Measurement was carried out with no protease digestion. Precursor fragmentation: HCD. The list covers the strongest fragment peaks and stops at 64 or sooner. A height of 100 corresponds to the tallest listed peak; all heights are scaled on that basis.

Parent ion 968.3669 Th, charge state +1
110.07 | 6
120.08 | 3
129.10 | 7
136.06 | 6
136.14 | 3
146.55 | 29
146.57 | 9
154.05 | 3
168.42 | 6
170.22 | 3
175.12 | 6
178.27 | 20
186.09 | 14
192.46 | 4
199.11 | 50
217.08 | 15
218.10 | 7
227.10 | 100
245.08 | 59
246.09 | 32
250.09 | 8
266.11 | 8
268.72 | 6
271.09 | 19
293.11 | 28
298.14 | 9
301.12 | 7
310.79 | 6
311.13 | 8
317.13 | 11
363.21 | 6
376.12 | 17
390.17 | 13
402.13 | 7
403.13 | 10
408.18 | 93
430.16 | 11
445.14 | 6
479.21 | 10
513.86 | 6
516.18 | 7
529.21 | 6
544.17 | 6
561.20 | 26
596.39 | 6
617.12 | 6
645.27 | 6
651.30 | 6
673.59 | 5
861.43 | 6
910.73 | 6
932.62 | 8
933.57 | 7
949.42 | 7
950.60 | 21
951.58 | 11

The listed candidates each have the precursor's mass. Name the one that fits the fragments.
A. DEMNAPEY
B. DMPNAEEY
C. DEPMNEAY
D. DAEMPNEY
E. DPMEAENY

DEMNAPEY, choice A.

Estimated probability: 0.99
Marked peaks: {"y3+": 408.18, "b2+": 245.08, "y2-H2O+": 293.11, "b5+": 561.20, "b3+": 376.12, "a2+": 217.08, "MNA internal": 317.13, "y4+": 479.21, "APE internal": 298.14, "y2+": 311.13, "b5-NH3+": 544.17}